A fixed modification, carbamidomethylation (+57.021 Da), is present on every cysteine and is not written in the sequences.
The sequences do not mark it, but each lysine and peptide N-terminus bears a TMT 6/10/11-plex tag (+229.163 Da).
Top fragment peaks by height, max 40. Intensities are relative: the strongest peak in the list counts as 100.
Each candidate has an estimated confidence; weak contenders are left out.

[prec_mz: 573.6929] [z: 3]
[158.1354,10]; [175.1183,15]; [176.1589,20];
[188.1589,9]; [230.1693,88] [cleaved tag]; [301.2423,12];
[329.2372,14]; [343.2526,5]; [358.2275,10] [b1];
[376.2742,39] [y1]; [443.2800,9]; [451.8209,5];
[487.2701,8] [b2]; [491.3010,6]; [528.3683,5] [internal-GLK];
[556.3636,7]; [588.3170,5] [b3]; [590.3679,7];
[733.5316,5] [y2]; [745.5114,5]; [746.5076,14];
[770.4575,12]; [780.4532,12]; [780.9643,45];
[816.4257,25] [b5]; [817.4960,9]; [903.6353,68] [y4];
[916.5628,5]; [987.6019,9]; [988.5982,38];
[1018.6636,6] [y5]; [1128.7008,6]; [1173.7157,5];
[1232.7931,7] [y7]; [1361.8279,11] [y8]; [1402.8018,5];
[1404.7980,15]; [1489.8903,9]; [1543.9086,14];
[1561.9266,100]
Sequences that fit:
  QETLDGLKK (99%)
Mods: only the fixed ones; Calculated mass: 1718.0547 Da; Error: +1.3 ppm; Backbone bonds with an ion: 7 of 8; Taxon: Nematostella vectensis; Measured neutral mass: 1718.057 Da; Residues whose order the peaks leave open: G6-L7

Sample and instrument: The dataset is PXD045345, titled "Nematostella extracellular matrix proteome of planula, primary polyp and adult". The sample was sourced from Nematostella vectensis. Experimental condition: material: decellularized mesoglea (extracellular matrix). Cleaved with trypsin. Spectrometer: Q Exactive.